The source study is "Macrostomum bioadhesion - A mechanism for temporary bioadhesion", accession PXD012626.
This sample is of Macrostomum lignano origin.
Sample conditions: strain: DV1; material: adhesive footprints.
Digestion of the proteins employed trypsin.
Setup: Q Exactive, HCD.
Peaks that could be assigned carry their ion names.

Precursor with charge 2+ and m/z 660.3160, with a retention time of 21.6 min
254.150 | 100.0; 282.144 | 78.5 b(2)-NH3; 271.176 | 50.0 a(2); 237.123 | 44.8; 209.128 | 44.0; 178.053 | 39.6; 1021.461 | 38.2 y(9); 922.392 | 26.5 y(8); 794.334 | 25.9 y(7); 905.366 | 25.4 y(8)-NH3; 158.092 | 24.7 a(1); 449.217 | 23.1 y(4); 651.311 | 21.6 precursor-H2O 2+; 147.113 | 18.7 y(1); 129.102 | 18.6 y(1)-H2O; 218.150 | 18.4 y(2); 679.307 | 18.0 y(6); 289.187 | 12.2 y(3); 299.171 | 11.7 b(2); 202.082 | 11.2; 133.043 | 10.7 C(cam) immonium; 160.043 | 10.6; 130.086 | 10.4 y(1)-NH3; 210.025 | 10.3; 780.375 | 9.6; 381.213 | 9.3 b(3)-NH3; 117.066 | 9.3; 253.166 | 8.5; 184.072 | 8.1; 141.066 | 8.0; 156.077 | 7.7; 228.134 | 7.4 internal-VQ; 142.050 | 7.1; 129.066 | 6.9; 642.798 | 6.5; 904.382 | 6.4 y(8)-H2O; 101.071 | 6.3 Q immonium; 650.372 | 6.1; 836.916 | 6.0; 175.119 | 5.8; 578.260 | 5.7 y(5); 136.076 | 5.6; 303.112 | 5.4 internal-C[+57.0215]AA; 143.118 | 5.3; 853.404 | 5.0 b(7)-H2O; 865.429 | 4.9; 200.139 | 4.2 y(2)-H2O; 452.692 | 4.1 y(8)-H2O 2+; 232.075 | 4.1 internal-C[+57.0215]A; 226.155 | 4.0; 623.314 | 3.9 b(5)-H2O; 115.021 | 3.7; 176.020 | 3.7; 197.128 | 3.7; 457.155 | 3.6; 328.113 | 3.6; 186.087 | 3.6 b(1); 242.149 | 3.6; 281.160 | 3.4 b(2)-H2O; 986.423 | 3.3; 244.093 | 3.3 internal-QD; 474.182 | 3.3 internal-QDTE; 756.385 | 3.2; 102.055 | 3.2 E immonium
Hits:
1. [+57.0215]-QIVQDTEC[+57.0215]AAK (likely)
Precursor neutral mass: 1318.617 Da